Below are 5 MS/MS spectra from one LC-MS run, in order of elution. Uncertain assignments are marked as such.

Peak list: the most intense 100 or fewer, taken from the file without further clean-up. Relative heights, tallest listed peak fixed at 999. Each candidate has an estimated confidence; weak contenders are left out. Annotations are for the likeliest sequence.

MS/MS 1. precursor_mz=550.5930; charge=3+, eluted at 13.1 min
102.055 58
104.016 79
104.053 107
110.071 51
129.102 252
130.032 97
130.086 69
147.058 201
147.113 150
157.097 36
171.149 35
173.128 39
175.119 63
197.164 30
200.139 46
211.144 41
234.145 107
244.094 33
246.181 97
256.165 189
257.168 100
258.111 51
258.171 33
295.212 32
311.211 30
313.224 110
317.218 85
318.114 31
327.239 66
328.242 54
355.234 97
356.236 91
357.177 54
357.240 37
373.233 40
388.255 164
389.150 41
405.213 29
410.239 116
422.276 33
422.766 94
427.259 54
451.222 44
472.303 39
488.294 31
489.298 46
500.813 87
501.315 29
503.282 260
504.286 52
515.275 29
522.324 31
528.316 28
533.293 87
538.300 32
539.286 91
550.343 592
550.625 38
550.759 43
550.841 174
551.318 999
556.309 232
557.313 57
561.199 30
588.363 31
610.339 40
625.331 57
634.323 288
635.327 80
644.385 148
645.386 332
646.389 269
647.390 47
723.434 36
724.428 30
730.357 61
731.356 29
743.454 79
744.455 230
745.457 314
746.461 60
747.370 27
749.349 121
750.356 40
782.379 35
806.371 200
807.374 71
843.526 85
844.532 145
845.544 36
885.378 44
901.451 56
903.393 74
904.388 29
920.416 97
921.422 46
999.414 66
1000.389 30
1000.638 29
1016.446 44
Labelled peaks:
mz,ion
147.113,y1 +K
246.181,y2 +V
317.218,y3 +A
388.255,y4 +A
503.282,y5 +D
634.323,y6 +M
749.349,y7 +D
806.371,y8 +G
920.416,y9 +N
200.139,b2 +KA
313.224,b3 +L
556.309,b5 +NE
730.357,b6 +C(+71.04)
1016.446,b9 +NGD
129.102,y1-H2O
130.086,y1-NH3
903.393,y9-NH3
295.212,b3-H2O
410.239,b4-NH3
538.300,b5-H2O
539.286,b5-NH3
999.414,b9-NH3
528.316,a5
318.114,internal MDA
357.177,internal LNE
389.150,internal MDAA
102.055,Imm-E
104.053,Imm-M
504.286,y5 iso1
557.313,b5 iso1
635.327,y6 iso1
731.356,b6 iso1
750.356,y7 iso1
807.374,y8 iso1
921.422,y9 iso1
Leading candidate: KALNEC(+71.04)NGDMDAAVK
Confidence: probable
Mods: propionamide on C6; Precursor error: +1.4 ppm; Precursor neutral mass: 1648.757 Da

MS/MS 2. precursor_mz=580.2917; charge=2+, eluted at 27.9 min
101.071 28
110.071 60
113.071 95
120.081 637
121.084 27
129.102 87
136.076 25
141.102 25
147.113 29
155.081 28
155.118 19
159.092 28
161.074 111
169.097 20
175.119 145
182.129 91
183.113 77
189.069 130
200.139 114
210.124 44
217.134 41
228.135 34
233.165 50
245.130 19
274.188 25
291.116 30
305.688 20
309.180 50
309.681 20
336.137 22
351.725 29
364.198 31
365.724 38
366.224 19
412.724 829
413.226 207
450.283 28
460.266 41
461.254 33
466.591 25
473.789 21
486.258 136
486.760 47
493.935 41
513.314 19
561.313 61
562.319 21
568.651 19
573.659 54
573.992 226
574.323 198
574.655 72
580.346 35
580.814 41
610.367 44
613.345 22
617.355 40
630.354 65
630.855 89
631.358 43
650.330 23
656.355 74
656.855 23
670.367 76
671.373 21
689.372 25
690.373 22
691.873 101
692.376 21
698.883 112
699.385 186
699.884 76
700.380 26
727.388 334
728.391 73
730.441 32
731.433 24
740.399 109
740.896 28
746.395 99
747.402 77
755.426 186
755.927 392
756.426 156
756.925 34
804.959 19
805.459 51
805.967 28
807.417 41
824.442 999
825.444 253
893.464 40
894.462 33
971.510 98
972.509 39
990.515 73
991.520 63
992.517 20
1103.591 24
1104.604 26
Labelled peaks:
mz,ion
175.119,y1 +R
450.283,y3 +FK
613.345,y4 +Y
670.367,y5 +G
727.388,y6 +G
364.198,y6^2
824.442,y7 +P
412.724,y7^2
971.510,y8 +F
486.258,y8^2
189.069,b2 +GM
336.137,b3 +F
807.417,y7-NH3
161.074,a2
155.081,internal PG
217.134,internal FP-CO
245.130,internal FP
650.330,internal PGGYFK
120.081,Imm-F
136.076,Imm-Y
121.084,Imm-F iso1
413.226,y7^2 iso1
486.760,y8^2 iso1
671.373,y5 iso1
728.391,y6 iso1
825.444,y7 iso1
972.509,y8 iso1
Leading candidate: GMFPGGYFKR
Confidence: confident
Mods: none; Precursor error: +3.8 ppm; Precursor neutral mass: 1158.569 Da

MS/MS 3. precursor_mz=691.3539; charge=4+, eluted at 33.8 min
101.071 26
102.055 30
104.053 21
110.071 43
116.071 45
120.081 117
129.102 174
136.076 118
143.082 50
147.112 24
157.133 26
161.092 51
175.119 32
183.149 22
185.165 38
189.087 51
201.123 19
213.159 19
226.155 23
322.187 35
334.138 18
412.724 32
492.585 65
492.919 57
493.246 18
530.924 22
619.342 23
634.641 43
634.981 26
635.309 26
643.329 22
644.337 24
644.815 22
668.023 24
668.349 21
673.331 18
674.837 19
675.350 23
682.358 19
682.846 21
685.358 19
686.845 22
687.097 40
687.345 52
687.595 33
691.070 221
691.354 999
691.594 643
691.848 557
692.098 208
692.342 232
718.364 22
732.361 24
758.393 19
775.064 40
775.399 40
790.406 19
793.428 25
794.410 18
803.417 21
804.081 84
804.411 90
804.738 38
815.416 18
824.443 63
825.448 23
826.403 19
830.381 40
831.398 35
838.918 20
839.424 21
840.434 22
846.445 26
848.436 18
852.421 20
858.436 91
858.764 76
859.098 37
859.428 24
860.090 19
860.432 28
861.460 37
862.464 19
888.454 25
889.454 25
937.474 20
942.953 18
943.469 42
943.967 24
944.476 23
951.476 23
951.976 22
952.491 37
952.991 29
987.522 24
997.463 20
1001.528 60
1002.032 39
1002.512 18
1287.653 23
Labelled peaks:
mz,ion
147.112,y1 +K
830.381,y8
943.469,y9 +I
1287.653,y12 +SEK
888.454,y16^2
952.491,y17^2 +K
189.087,b2 +ST
644.337,b17^3
129.102,y1-H2O
334.138,b3-H2O
161.092,a2
322.187,internal IHA
102.055,Imm-E
104.053,Imm-M
110.071,Imm-H
120.081,Imm-F
136.076,Imm-Y
944.476,y9 iso1
952.991,y17^2 iso1
Leading candidate: STYSSSFPKFDLLSEKIHADMATGK at M+2
Confidence: probable
Mods: none; Precursor neutral mass: 2761.386 Da (M+2 peak)

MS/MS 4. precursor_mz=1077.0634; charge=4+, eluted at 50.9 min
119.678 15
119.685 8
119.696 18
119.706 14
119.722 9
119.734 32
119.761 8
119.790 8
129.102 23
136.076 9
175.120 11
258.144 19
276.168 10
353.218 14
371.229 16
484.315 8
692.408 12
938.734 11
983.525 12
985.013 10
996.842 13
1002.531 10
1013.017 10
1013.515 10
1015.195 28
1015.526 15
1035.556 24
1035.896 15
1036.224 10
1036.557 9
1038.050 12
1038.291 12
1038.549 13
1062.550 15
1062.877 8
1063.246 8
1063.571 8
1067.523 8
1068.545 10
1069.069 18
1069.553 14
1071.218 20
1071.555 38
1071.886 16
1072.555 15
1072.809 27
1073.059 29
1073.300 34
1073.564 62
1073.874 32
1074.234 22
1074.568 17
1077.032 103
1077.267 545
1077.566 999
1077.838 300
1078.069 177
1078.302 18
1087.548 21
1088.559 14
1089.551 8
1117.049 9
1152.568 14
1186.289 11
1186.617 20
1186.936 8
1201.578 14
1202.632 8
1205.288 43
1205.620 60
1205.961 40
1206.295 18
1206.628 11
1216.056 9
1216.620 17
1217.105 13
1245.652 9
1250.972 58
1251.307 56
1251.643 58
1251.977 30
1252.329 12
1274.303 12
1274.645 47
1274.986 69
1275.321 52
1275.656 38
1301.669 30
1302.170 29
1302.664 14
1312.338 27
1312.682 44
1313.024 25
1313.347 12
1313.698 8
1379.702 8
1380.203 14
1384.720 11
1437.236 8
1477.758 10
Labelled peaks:
mz,ion
175.120,y1 +R
1087.548,y9
1201.578,y10 +N
1186.289,y32^3
1205.288,y33^3 +G
1250.972,y34^3 +H
1274.645,y35^3 +A
1312.338,y36^3 +I
258.144,b3 +GVT
371.229,b4 +I
484.315,b5 +I
692.408,b7 +AH
983.525,b28^3
1035.556,b30^3 +GV
1073.564,b31^3 +N
1069.553,y9-H2O
353.218,b4-H2O
1202.632,b13-H2O
129.102,a2
1072.809,precursor-NH3^4
1035.896,b30^3 iso1
1036.224,b30^3 iso2
1036.557,b30^3 iso3
1073.059,precursor-NH3^4 iso1
1073.300,precursor-NH3^4 iso2
1088.559,y9 iso1
1186.617,y32^3 iso1
1205.620,y33^3 iso1
1205.961,y33^3 iso2
1206.295,y33^3 iso3
1251.307,y34^3 iso1
1251.643,y34^3 iso2
1251.977,y34^3 iso3
1274.986,y35^3 iso1
1275.321,y35^3 iso2
1275.656,y35^3 iso3
1312.682,y36^3 iso1
1313.024,y36^3 iso2
1313.347,y36^3 iso3
Leading candidate: GVTIIAHGSSTPVAIRN(+0.98)ALRVSMEMVQQGVNPLIEEEMAR
Confidence: unlikely
Other candidates: GVTIIAHGSSTPVAIRNALRVSMEMVQQ(+0.98)GVNPLIEEEMAR (unlikely); GVTIIAHGSSTPVAIRNALRVSMEMVQ(+0.98)QGVNPLIEEEMAR (unlikely); GVTIIAHGSSTPVAIRNALRVSMEMVQQGVNPLIEEEMAR at M+1 (unlikely)
Precursor neutral mass: 4304.224 Da

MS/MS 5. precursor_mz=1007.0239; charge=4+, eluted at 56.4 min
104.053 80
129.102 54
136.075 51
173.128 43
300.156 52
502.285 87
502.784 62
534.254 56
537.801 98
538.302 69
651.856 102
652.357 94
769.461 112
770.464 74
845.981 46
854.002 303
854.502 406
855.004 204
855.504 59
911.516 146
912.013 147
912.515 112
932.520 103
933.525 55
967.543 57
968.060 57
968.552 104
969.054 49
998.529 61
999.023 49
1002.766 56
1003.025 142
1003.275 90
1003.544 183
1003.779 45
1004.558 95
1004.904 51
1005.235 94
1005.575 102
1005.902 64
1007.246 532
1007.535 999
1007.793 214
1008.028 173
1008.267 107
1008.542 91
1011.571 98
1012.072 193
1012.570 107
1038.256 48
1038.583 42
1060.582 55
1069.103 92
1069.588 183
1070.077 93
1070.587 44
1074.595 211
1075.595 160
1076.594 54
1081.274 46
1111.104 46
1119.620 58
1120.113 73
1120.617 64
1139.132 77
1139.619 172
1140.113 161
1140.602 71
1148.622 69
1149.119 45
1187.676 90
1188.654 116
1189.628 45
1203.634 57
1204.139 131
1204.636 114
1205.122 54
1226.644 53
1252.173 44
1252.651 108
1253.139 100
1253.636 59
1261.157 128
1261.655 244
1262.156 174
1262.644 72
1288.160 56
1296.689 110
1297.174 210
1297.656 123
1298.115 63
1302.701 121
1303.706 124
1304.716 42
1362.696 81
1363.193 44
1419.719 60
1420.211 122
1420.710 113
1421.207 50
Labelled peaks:
mz,ion
854.002,y15^2
911.516,y16^2 +D
968.060,y17^2 +I
1011.571,y18^2 +S
1069.103,y19^2 +D
1119.620,y20^2 +T
1261.157,y23^2 +N(-17.03)EG
1296.689,y24^2 +A
1419.719,y26^2 +DM
769.461,b7
932.520,b8 +Y
1003.544,b9 +A
502.285,b9^2
1074.595,b10 +A
537.801,b10^2
1187.676,b11 +I
1302.701,b12 +D
651.856,b12^2
1060.582,y19-NH3^2
1111.104,y20-NH3^2
1139.132,y21-H2O^2
1139.619,y21-NH3^2
1203.634,y22-H2O^2
1204.139,y22-NH3^2
1252.651,y23-NH3^2
1288.160,y24-NH3^2
173.128,a2
1002.766,precursor-NH3^4
300.156,internal AID
104.053,Imm-M
136.075,Imm-Y
502.784,b9^2 iso1
538.302,b10^2 iso1
652.357,b12^2 iso1
770.464,b7 iso1
854.502,y15^2 iso1
855.004,y15^2 iso2
855.504,y15^2 iso3
912.013,y16^2 iso1
912.515,y16^2 iso2
933.525,b8 iso1
1003.025,precursor-NH3^4 iso1
1003.275,precursor-NH3^4 iso2
1012.072,y18^2 iso1
1012.570,y18^2 iso2
1075.595,b10 iso1
1076.594,b10 iso2
1120.113,y20^2 iso1
1120.617,y20^2 iso2
1140.113,y21-NH3^2 iso1
1204.636,y22-NH3^2 iso1
1261.655,y23^2 iso1
1262.156,y23^2 iso2
1303.706,b12 iso1
1304.716,b12 iso2
1420.211,y26^2 iso1
1420.710,y26^2 iso2
1421.207,y26^2 iso3
Leading candidate: SLAERIVYAAIDMAN(-17.03)EGTDSIDPLEVITRAIENAKPR
Confidence: possible
Precursor neutral mass: 4024.066 Da

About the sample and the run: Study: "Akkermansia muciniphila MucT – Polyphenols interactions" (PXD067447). This sample is of Akkermansia muciniphila ATCC BAA-835 origin. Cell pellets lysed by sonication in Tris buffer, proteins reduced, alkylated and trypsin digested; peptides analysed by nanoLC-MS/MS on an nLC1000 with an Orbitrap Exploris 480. Conditions of this sample: strain: MucT (ATCC BAA-835); material: cells; medium: basal medium; treatment: vehicle control; time: 12 h. The proteins were cleaved with trypsin. Measured on Orbitrap Exploris 480 (HCD).